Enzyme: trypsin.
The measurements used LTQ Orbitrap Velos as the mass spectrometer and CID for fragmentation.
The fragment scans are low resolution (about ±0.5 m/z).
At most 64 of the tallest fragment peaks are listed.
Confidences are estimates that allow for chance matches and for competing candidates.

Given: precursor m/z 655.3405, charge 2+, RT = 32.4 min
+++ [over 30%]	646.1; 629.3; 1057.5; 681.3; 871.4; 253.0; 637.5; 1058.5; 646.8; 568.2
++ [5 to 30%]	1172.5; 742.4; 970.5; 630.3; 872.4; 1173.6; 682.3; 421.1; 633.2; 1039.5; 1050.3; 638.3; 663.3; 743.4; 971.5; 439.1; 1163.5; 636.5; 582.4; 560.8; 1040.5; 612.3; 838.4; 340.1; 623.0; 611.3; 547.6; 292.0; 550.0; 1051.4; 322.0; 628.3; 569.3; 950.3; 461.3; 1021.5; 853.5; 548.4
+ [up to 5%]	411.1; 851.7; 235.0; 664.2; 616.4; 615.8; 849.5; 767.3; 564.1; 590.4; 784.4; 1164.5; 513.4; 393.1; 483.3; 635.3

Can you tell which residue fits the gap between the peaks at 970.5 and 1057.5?
The spacing comes out at 87.0. That corresponds to serine (S), residue mass 87.0.

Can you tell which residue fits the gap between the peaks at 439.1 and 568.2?
It works out to 129.1, which fits glutamate (E) (residue mass 129.0).

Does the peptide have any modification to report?
No modifications to list.

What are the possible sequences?
1. HDSVEIPASNIK, 99%

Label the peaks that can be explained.
235.0 -> b2-H2O, 253.0 -> b2, 322.0 -> b3-H2O, 340.1 -> b3, 411.1 -> a4, 421.1 -> b4-H2O, 439.1 -> b4, 461.3 -> y4, 568.2 -> b5, 569.3 -> b5 iso1, 582.4 -> b11^2, 611.3 -> y6-H2O, 612.3 -> y6-NH3, 629.3 -> y6, 630.3 -> y6 iso1, 646.1 -> precursor-H2O^2, 663.3 -> b6-H2O, 681.3 -> b6, 682.3 -> b6 iso1, 742.4 -> y7, 743.4 -> y7 iso1, 849.5 -> b8, 853.5 -> y8-H2O, 871.4 -> y8, 872.4 -> y8 iso1, 970.5 -> y9, 971.5 -> y9 iso1, 1039.5 -> y10-H2O, 1050.3 -> b10, 1051.4 -> b10 iso1, 1057.5 -> y10, 1058.5 -> y10 iso1, 1163.5 -> b11, 1164.5 -> b11 iso1, 1172.5 -> y11, 1173.6 -> y11 iso1

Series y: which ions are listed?
y4, y6, y7, y8, y9, y10 and y11.

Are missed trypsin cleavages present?
Zero.

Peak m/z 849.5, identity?
Ion: b8. m/z: 849.5. Corresponds to the first 8 residues (HDSVEIPA), charge 1+.

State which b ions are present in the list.
b2, b3, b4, b5, b6, b8, b10 and b11.